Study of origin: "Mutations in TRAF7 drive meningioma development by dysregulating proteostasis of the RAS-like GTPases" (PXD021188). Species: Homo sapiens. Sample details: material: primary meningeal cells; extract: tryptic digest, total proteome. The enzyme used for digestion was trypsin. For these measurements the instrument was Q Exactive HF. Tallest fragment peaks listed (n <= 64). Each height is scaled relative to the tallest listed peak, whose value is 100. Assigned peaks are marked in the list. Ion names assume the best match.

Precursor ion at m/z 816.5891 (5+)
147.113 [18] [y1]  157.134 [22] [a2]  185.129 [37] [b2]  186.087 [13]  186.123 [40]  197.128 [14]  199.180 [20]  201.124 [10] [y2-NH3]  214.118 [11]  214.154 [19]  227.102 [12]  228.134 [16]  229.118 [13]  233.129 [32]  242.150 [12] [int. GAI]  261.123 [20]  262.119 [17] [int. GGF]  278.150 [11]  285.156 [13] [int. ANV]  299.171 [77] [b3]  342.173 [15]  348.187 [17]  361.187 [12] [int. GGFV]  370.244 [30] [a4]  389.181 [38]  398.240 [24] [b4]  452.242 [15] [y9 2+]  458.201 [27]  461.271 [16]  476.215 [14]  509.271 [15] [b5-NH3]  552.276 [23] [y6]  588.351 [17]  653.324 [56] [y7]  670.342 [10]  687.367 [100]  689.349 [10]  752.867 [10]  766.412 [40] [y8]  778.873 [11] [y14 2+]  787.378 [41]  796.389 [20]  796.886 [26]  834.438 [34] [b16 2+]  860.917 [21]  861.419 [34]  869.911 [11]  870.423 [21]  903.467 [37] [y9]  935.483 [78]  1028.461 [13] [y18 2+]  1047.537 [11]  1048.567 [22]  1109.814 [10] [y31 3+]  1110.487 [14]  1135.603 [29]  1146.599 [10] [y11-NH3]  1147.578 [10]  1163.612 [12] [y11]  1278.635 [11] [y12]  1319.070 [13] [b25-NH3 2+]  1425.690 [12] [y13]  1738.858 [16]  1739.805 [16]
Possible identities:
#1 LANVQLLDTDGGFVHSDGAISC(+57.02)HDMFDFLHLTGGGYAK | 90%
Modified residues: carbamidomethylation on C22 | Precursor error: +2.5 ppm | Intensity explained: 40% | Cleavages seen: 15 of 37 | Species: Homo sapiens | Measured neutral mass: 4077.909 Da | Stretches of unproven order: L1-A2, Q5-L7, D8-S16, D17-I20, S21-D24, F28-L29, G33-A37